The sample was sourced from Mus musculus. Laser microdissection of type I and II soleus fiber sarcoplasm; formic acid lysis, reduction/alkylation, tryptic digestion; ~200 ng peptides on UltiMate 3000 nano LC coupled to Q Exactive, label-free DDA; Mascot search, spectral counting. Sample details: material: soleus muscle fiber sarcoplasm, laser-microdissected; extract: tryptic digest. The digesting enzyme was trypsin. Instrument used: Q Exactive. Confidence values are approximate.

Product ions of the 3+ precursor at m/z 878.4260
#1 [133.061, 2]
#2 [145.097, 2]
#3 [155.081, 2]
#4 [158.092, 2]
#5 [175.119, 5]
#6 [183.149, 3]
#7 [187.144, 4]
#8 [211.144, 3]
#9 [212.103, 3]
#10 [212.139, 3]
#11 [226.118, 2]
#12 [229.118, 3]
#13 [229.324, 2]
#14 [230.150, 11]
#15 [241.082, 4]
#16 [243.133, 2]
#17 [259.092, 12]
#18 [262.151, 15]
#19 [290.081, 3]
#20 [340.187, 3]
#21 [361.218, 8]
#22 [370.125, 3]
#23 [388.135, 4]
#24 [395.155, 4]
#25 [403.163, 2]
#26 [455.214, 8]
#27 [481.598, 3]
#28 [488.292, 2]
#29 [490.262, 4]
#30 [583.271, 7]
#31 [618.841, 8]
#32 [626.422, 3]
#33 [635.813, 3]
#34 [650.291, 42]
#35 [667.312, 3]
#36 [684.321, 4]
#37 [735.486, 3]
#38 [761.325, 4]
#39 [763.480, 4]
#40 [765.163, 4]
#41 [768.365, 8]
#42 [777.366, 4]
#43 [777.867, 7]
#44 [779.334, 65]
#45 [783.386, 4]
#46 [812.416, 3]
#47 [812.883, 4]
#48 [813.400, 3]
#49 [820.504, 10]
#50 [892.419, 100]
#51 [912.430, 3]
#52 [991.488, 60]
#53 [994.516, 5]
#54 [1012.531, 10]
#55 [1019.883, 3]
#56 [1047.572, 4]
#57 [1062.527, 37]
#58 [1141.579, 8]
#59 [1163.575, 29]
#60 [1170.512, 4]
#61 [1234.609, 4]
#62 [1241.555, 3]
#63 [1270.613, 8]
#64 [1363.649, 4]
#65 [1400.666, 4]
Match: TKPLEDQTVEEEATAVLEC(cam)EVSR
Match probability: 99%
Not ruled out: none
Modifications: carbamidomethylation on C19 | Chemical formula: C109H181N29O44S | Precursor error: +0.9 ppm | Intensity explained: 84% | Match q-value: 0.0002 | Protein's organism: Mus musculus | Specificity: one end was not made by the enzyme
Peak annotations:
y7: 892.419
y6: 779.334
y8: 991.488
y5: 650.291
y9: 1062.527
y10: 1163.575
y2: 262.151
int(EE): 259.092
b2: 230.150
b9: 1012.531
b10: 1141.579
b11: 1270.613
int(PLED): 455.214
y3: 361.218
int(PLEDQ): 583.271
b14-NH3++: 777.867
y1: 175.119
b9-H2O: 994.516
int(EEE): 388.135
y6-H2O: 761.325
int(PLEDQT): 684.321
y4: 490.262
int(EE-H2O): 241.082
y12: 1363.649
y11: 1234.609
b14-H2O++: 777.366
b15-H2O++: 812.883
int(PL-CO): 183.149
int(EEE-H2O): 370.125
int(PLE): 340.187
b2-H2O: 212.139
b7: 812.416
int(EC(cam)): 290.081
int(VE): 229.118
b11++: 635.813
int(PL): 211.144
int(LEC(cam)): 403.163
int(LE): 243.133
y1-NH3: 158.092